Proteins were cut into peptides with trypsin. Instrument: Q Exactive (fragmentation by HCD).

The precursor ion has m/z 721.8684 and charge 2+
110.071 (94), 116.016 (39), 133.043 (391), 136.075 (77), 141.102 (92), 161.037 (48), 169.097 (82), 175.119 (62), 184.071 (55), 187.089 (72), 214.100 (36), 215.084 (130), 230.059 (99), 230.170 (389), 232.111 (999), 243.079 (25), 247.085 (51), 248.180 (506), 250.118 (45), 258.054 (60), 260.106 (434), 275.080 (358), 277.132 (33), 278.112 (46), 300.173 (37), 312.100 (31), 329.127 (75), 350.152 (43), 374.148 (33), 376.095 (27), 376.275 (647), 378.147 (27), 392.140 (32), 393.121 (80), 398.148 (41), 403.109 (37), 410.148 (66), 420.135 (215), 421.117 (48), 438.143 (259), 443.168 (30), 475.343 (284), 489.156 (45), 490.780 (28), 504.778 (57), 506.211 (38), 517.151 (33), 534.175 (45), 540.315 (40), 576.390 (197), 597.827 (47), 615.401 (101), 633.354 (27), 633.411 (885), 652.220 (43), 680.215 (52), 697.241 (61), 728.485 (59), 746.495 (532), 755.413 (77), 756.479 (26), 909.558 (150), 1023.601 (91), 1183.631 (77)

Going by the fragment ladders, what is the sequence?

The precursor appears at m/z 721.8684 with charge 2+; its neutral mass is 1441.722 Da.

y ions in order from the C-terminus, measured from water plus a proton (19.018):
y1 376.275: +357.257 = K(+229.16)
y2 475.343: +99.068 = V
y3 576.390: +101.047 = T
y4 633.411: +57.021 = G
y5 746.495: +113.084 = L/I
y6 909.558: +163.063 = Y
y7 1023.601: +114.043 = N
y8 1183.631: +160.030 = C(+57.02)
Spacing between the final y ion and MH+: 259.10 = a gap, perhaps C(+57.02) + V, or M + Q

Starting from a proton (1.007), the b series reads from the N-terminus:
b2 260.106: +259.099 = a gap, perhaps C(+57.02) + V, or M + Q
b3 420.135: +160.029 = C(+57.02)
b4 534.175: +114.040 = N
b5 697.241: +163.066 = Y

Sequence with mass gaps: {259.099}C[Carbamidomethyl]NYLGTVK[TMT6plex]. Any L could be I.

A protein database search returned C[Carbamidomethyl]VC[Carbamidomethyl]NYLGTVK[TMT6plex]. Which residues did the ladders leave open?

259.099 = C[Carbamidomethyl]V (calculated 259.099)
Total: 1441.726 Da calculated, 1441.722 Da from the precursor.

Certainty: 99%
Matched peaks: {"376.275": "y1", "475.343": "y2", "576.390": "y3", "633.411": "y4", "746.495": "y5", "909.558": "y6", "1023.601": "y7", "1183.631": "y8", "260.106": "b2", "420.135": "b3", "534.175": "b4", "697.241": "b5", "615.401": "y4-H2O", "728.485": "y5-H2O", "517.151": "b4-NH3", "680.215": "b5-NH3", "133.043": "a1", "232.111": "a2", "392.140": "a3", "247.085": "int C[Carbamidomethyl]N-CO", "250.118": "int NY-CO", "275.080": "int C[Carbamidomethyl]N", "278.112": "int NY", "374.148": "int VC[Carbamidomethyl]N", "438.143": "int C[Carbamidomethyl]NY", "136.075": "imm. Y", "230.170": "intact tag"}